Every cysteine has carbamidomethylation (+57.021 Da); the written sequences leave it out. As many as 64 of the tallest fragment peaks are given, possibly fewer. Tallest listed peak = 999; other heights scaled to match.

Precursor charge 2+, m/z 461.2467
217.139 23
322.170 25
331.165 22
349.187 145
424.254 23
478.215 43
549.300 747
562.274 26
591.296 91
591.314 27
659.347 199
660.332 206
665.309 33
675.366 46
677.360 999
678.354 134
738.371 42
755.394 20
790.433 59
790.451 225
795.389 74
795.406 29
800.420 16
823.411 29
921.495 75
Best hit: MLQSISSR (firm)
Calculated mass: 920.4750 Da
Error: +4.2 ppm
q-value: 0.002
Protein match: Phage protein (A0A6M4B773)
Peptide ends: one end was not made by the enzyme
Residues whose order the peaks leave open: S4-I5, S7-R8
Fragment matches: 217.14 a2 | 349.19 y3 | 549.30 y5 | 659.35 y6-H2O | 660.33 b6 | 677.36 y6 | 790.43 y7

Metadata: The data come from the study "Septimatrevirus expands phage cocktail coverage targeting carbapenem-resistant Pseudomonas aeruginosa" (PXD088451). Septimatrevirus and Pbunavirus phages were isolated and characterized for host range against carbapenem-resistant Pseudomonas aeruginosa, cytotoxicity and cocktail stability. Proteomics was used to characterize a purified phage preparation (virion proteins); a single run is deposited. The protease here was trypsin. MS used: timsTOF HT.